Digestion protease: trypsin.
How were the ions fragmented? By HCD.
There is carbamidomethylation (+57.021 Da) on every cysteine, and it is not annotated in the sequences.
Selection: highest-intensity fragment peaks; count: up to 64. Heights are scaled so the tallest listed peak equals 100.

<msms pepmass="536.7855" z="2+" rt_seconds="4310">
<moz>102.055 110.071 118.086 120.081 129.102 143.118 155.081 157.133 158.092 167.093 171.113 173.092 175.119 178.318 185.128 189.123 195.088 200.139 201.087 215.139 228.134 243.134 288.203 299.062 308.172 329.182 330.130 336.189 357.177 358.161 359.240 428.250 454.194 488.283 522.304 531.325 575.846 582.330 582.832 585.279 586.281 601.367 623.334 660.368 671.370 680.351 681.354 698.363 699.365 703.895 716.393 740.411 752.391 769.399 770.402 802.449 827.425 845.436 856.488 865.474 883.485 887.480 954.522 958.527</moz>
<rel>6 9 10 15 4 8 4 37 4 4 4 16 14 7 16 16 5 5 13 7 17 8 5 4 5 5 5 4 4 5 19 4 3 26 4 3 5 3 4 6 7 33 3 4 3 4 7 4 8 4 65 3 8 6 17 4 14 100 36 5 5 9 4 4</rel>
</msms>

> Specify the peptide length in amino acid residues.
It contains 10 residues.

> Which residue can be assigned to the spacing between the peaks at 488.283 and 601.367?
Peak-to-peak difference 113.084; matches leucine or isoleucine (L/I), residue mass 113.084.

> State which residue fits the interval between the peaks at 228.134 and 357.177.
The residue matching the gap of 129.043 is glutamate (E), residue mass 129.043.

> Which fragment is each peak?
y1: 175.12
y2: 288.20
y3: 359.24
y4: 488.28
y5: 601.37
y6: 716.39
y7: 845.44
y8: 958.53
b3: 228.13
b4: 357.18
y1-NH3: 158.09
y6-NH3: 699.37
y7-H2O: 827.43
b5-H2O: 454.19
a3: 200.14
a4: 329.18
internal GI-CO: 143.12
internal AI-CO: 157.13
internal GI: 171.11
internal EA-CO: 173.09
internal AI: 185.13
internal EA: 201.09
internal IE-CO: 215.14
internal IE: 243.13
internal IED: 358.16
E immonium: 102.06

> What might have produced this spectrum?
GGIEDLEAIR [99%]

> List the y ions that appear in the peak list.
y1, y2, y3, y4, y5, y6, y7 and y8.

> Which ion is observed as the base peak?
m/z 845.436 = y7; the last 7 residues (EDLEAIR), charge 1+.